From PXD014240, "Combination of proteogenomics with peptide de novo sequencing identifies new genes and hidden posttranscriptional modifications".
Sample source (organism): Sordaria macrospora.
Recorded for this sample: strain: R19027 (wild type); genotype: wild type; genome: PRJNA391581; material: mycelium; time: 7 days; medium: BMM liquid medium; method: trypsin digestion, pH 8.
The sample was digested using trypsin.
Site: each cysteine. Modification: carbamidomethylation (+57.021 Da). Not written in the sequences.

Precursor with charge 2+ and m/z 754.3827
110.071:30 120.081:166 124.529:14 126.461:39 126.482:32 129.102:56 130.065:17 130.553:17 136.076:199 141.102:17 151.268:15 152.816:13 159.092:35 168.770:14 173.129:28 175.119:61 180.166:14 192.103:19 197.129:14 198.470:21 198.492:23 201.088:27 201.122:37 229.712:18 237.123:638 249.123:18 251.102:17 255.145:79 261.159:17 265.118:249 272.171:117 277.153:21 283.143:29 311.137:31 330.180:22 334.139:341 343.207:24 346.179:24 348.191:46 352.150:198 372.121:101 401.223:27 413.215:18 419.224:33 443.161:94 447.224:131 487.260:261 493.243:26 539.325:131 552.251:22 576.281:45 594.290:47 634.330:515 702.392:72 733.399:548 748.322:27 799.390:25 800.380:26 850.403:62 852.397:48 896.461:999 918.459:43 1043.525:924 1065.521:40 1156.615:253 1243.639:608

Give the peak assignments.
175.119 -> y(1) +R | 272.171 -> y(2) +P | 343.207 -> y(3) +A | 487.260 -> y(5) +GS | 634.330 -> y(6) +F | 733.399 -> y(7) +V | 896.461 -> y(8) +Y | 1043.525 -> y(9) +F | 1156.615 -> y(10) +L | 1243.639 -> y(11) +S | 265.118 -> b(2) +TY | 352.150 -> b(3) +S | 255.145 -> y(2)-17 | 413.215 -> y(4)-17 | 334.139 -> b(3)-18 | 447.224 -> b(4)-18 | 594.290 -> b(5)-18 | 237.123 -> a(2) | 173.129 -> int SL-28 | 201.122 -> int SL | 251.102 -> int YS | 261.159 -> int LF | 283.143 -> int FY-28 | 311.137 -> int FY | 330.180 -> int SLF-18 | 348.191 -> int SLF | 120.081 -> imm(F) | 136.076 -> imm(Y)

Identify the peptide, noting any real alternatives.
TYSLFYVFGSAPR 99%

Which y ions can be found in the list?
y1, y2, y3, y5, y6, y7, y8, y9, y10 and y11.